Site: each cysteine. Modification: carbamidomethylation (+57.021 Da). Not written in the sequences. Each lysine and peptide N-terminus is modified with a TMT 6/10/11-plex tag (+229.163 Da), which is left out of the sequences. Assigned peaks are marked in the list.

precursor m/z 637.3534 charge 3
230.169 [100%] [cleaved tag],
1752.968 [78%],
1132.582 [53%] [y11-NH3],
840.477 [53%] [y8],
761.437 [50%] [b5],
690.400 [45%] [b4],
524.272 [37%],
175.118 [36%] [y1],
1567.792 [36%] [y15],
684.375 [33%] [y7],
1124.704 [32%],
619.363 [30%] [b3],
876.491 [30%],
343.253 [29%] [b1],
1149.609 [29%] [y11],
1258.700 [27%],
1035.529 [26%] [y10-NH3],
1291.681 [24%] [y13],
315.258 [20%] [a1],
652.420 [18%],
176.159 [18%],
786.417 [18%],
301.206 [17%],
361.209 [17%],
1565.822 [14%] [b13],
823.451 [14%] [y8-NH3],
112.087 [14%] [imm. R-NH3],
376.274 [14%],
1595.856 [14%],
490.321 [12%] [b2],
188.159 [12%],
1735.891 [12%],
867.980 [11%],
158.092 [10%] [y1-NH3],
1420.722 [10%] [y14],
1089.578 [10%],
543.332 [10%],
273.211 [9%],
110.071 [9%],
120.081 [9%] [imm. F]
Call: IFEAAPPDRPNGAIGR (firm, 99%)
Modified residues: only the fixed ones; Monoisotopic mass: 1909.0373 Da; Precursor error: +0.6 ppm; Backbone bonds with an ion: 9 of 15; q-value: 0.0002

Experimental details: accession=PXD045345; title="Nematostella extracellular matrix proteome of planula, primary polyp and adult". Sample species: Nematostella vectensis. Recorded for this sample: material: decellularized mesoglea (extracellular matrix). Digestion: trypsin. Instrument = Q Exactive.